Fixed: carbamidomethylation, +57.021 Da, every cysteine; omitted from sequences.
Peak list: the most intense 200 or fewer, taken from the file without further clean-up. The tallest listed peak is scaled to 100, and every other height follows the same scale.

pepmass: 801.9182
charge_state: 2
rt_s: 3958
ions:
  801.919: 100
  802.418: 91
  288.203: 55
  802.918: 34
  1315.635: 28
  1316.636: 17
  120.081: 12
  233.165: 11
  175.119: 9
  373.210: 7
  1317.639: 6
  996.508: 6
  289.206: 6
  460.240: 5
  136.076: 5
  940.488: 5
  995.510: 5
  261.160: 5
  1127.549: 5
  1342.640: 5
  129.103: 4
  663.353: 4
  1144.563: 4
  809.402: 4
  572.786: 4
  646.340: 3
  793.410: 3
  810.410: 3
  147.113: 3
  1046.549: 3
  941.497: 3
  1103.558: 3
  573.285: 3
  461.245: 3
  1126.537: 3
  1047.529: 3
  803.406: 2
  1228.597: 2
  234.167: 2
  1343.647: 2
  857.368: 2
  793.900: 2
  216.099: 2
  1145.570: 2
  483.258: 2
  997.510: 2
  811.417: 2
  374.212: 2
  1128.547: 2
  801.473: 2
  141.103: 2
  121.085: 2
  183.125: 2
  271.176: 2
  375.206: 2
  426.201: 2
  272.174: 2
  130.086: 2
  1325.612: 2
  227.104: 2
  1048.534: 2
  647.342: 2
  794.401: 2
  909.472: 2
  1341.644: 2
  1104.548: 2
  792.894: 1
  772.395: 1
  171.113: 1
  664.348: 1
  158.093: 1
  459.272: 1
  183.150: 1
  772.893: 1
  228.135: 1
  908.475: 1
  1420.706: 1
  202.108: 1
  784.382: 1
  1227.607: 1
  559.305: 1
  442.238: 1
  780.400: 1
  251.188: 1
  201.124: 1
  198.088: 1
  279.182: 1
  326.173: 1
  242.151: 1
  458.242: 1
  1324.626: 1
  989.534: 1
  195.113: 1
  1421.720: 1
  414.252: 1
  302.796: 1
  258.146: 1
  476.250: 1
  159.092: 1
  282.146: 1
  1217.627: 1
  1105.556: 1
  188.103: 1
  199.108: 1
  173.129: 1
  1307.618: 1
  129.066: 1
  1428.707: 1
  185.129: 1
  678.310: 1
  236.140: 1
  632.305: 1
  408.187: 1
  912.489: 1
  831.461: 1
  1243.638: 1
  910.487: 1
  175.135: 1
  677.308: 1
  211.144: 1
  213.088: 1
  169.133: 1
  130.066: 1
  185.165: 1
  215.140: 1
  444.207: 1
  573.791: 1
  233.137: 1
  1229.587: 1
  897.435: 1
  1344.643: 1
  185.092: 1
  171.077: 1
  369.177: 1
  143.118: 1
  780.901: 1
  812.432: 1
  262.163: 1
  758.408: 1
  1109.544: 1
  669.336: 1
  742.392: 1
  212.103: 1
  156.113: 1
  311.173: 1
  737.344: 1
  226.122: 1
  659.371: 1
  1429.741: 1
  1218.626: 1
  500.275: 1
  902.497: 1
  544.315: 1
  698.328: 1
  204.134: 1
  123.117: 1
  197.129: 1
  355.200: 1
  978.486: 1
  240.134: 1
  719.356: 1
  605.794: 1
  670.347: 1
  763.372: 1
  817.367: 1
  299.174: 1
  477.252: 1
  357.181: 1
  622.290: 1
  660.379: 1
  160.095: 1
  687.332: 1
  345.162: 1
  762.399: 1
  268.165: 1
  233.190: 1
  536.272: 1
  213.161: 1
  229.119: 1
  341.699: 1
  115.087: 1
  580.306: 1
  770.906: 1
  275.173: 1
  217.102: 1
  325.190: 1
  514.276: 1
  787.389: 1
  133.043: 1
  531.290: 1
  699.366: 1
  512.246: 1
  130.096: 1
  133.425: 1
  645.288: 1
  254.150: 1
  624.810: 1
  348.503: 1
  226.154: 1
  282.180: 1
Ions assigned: y1 175.119, y2 288.203, y4 500.275, y5 663.353, y9 1047.529, y10 1144.563, y10^2 572.786, y11 1307.618, y12 1420.706, b1 183.125, b3 459.272, b8 940.488, b9 1103.558, b11 1315.635, b12 1428.707, y1-NH3 158.093, y2-NH3 271.176, y4-NH3 483.258, y10-H2O 1126.537, y10-NH3 1127.549, b2-NH3 279.182, b3-NH3 442.238, a8 912.489, parent-NH3^2 793.410, parent^2 801.919, internal PS 185.092, internal PP 195.113, internal DL-CO 201.124, internal PD 213.088, internal DL 229.119, internal PPS 282.146, internal PDL 326.173, internal PPSAEY 645.288, imm(Y) 136.076, y2+i 289.206, y10^2+i 573.285, y10^2+2i 573.791, parent^2+i 802.418, parent^2+2i 802.918, b8+i 941.497, y9+i 1048.534, y10-NH3+i 1128.547, y10+i 1145.570, b11+i 1316.636, b11+2i 1317.639, y12+i 1421.720
Sequence: (+26)-RLYPPSAEYPDLR
Probability correct: 85%
Modifications: an acetaldehyde adduct on the N-terminus | Calculated mass: 1601.8202 Da | Precursor mass error: +1.0 ppm | Intensity explained: 66% | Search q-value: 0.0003 | Taxon: Mus musculus | Measured neutral mass: 1601.822 Da | Residues whose order the peaks leave open: P5-E8, P10-D11

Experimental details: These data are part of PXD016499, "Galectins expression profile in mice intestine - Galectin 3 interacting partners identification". Organism(s): Mus musculus. Experimental condition: strain: C57BL/6; material: jejunum enterocytes. Protein cleavage by trypsin. Fragmentation technique: HCD.